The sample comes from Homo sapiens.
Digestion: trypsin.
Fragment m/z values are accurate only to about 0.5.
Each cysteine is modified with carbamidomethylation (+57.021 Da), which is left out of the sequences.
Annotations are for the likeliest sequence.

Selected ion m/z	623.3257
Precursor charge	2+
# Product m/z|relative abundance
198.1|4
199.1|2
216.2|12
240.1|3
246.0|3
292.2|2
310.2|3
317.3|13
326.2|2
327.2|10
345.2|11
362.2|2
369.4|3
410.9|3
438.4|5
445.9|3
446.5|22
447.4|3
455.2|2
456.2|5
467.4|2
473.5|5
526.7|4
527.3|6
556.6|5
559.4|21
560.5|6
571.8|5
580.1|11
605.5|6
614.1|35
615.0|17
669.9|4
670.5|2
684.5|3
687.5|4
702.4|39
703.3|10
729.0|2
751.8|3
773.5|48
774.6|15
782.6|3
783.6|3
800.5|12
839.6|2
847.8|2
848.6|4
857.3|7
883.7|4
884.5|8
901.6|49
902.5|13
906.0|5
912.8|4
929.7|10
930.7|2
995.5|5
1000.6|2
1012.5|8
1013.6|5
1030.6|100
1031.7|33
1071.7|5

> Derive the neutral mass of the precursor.
In daltons, 1244.637, from (m/z − 1.00728) × 2.

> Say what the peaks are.
446.5  y4
559.4  y5
702.4  y6
773.5  y7
901.6  y8
1030.6  y9
580.1  y10^2
216.2  b2
345.2  b3
473.5  b4
687.5  b6
800.5  b7
929.7  b8
1000.6  b9
1071.7  b10
684.5  y6-18
884.5  y8-17
1012.5  y9-18
198.1  b2-18
327.2  b3-18
456.2  b4-17
527.3  b5-17
782.6  b7-18
317.3  y3 or a3
614.1  p-18^2
447.4  y4 isotope
560.5  y5 isotope
703.3  y6 isotope
774.6  y7 isotope
902.5  y8 isotope
930.7  b8 isotope
1031.7  y9 isotope

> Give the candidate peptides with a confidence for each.
SKEQAE[Methyl]LEAAR (0.90)

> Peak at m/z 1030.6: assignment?
At m/z 1030.6: y9, corresponding to the last 9 residues (EQAELEAAR), charge 1+.